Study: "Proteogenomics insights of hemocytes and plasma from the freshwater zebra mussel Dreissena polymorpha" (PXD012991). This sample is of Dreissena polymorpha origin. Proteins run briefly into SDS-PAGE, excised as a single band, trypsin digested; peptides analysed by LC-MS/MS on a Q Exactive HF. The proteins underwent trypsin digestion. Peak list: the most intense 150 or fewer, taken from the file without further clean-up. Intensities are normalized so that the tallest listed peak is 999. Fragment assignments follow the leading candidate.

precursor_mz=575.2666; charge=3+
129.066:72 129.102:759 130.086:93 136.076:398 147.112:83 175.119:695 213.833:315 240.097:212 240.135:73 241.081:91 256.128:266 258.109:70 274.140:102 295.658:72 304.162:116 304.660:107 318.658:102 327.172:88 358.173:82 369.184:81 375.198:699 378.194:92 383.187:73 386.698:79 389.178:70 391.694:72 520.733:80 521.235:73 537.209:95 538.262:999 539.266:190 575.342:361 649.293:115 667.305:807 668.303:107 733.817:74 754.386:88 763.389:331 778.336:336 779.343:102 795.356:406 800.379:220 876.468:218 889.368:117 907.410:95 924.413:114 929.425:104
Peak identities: 175.119 -> y1; 304.162 -> y2; 375.198 -> y3; 538.262 -> y4; 667.305 -> y5; 795.356 -> y6; 924.413 -> y7; 733.817 -> y11 2+; 800.379 -> b6; 929.425 -> b7; 358.173 -> y3-NH3; 649.293 -> y5-H2O; 778.336 -> y6-NH3; 389.178 -> y6-H2O 2+; 240.135 -> b2-H2O; 327.172 -> b5-H2O 2+; 391.694 -> b6-H2O 2+; 520.733 -> b8-NH3 2+; 240.097 -> EQ-H2O internal; 258.109 -> EQ internal; 136.076 -> Imm-Y; 521.235 -> b8-NH3 2+ isotope; 539.266 -> y4 isotope; 668.303 -> y5 isotope; 779.343 -> y6-NH3 isotope
Top candidate: EKREQEEQEYAER
Match confidence: almost certain, 99%
Calculated mass: 1722.7809 Da
Precursor mass error: -1.7 ppm
Matched intensity: 63%
Bond coverage: 8 of 12
Source protein: Eukaryotic translation initiation factor 3 subunit A (DPMN_164992, A0A9D4EW33)
Taxon: Dreissena polymorpha
Measured neutral mass: 1722.778 Da